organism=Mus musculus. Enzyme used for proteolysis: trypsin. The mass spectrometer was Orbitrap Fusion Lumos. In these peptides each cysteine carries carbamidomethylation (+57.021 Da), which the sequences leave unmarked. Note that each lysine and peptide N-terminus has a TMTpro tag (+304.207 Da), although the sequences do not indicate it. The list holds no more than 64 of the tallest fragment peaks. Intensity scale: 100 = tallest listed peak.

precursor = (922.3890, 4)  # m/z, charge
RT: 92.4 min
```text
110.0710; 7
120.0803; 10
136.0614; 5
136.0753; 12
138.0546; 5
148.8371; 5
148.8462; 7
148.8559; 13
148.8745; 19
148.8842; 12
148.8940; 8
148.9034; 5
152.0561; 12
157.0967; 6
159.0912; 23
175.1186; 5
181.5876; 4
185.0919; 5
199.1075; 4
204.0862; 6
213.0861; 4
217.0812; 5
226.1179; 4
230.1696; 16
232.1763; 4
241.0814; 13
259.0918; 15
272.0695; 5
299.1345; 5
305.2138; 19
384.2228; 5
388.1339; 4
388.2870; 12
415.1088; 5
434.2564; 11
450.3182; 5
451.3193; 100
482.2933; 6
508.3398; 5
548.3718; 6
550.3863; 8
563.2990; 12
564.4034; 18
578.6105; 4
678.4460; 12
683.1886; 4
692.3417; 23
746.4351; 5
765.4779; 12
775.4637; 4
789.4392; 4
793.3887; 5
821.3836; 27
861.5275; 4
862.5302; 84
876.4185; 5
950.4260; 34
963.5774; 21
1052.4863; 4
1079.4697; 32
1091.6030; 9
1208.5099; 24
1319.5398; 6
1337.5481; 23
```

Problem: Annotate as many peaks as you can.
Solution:
int PS-CO	157.0967
W immonium	159.0912
int PS	185.0919
int TP	199.1075
int EE-H2O	241.0814
int EE	259.0918
int PSN	299.1345
whole tag	305.2138
int EEE	388.1339
b1	434.2564
y1	451.3193
y6++	482.2933
b2	563.2990
y2	564.4034
y3	678.4460
b3	692.3417
y4	765.4779
a4	793.3887
b4	821.3836
y5	862.5302
b5	950.4260
y6	963.5774
b6	1079.4697
b7	1208.5099
b8-H2O	1319.5398
b8	1337.5481

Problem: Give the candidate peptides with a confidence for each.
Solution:
* EEEEEEEECEDS(+79.97)DDDGGGWITPSNIK, very strong

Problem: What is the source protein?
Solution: RNA-binding protein NOB1 (Nob1, Q8BW10), residues 181 to 206.